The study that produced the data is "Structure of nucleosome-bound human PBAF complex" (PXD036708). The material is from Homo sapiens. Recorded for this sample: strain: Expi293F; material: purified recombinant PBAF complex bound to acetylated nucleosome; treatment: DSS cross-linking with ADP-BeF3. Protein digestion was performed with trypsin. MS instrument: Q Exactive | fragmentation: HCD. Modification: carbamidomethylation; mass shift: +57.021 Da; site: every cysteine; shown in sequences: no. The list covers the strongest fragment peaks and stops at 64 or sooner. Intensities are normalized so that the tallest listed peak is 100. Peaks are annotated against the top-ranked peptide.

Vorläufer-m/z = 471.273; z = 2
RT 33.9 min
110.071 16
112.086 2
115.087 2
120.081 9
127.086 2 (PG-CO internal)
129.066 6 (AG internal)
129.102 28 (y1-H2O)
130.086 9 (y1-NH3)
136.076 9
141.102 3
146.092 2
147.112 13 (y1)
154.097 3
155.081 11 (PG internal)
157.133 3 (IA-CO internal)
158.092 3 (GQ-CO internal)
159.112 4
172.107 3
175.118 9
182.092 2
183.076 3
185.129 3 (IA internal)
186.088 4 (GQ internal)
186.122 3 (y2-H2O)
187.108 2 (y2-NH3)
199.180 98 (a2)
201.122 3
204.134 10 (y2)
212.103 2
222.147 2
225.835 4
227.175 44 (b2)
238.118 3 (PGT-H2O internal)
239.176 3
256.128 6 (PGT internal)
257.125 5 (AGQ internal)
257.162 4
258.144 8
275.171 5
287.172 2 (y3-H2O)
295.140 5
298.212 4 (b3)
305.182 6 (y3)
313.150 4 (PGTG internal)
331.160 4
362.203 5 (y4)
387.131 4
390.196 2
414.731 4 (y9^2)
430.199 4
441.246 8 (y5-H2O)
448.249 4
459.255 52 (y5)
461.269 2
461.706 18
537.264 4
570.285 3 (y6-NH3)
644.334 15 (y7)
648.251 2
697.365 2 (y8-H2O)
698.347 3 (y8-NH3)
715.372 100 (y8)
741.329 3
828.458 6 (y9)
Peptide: LIAGQPGTGK
Estimated probability: 99%
Elemental formula: C41H72N12O13
Calculated mass: 940.5342 Da
Matched intensity: 76%
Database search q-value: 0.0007
From protein: RuvB-like 2 (RUVBL2, Q9Y230)
Organism: Homo sapiens
Precursor neutral mass: 940.531 Da